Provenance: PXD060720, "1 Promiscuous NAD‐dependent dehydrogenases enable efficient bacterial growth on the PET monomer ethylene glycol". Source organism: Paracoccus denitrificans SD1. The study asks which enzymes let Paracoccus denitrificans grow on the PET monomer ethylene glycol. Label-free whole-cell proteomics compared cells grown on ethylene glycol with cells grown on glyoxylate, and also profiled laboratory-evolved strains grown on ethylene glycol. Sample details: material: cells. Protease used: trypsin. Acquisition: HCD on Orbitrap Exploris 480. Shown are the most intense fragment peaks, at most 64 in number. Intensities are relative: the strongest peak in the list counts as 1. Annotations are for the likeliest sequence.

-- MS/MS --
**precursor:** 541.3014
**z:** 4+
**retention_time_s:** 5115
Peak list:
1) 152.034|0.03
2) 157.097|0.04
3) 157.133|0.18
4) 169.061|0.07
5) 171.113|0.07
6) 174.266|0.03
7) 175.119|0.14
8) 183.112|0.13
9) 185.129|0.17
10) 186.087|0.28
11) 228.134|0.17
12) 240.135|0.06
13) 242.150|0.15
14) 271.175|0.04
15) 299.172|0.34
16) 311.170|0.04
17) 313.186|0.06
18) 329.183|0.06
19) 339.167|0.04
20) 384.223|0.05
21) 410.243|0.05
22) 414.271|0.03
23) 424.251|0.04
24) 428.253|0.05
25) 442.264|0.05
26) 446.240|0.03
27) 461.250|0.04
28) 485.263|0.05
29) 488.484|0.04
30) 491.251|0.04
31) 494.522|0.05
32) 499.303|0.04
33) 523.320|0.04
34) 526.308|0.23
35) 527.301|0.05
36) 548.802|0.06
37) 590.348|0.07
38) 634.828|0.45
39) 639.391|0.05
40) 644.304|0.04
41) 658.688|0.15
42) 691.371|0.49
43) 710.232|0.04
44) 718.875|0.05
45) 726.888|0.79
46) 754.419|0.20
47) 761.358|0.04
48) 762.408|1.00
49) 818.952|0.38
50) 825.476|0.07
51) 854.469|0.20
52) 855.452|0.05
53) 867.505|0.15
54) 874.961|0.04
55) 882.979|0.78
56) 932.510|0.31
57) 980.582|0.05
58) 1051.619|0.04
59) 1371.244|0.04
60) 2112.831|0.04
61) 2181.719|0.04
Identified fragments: b15++ at 762.408; y12++ at 726.888; y16++ at 882.979; y11++ at 691.371; y10++ at 634.828; b16++ at 818.952; b3 at 299.172; y17++ at 932.510; int GQ at 186.087; y15++ at 854.469; int QV at 228.134; int GAL at 242.150; y1 at 175.119; b2 at 171.113; y6 at 825.476; y8++ at 548.802; int GALA at 313.186; b7 at 639.391; a3 at 271.175; y11+++ at 461.250; int VG at 157.097
Leading candidate: IGQVGALAALGDRDWLTHIR [99%]
PTMs: none; Calculated monoisotopic mass: 2161.1756 Da; Precursor mass error: +0.4 ppm; Intensity explained: 69%; Cleavages seen: 13 of 19
Likely also present: LAEMGAALIVETLHR (3+), giving b2 at 185.129; y4 at 526.308; b7 at 644.304; y6 at 754.419; y7 at 867.505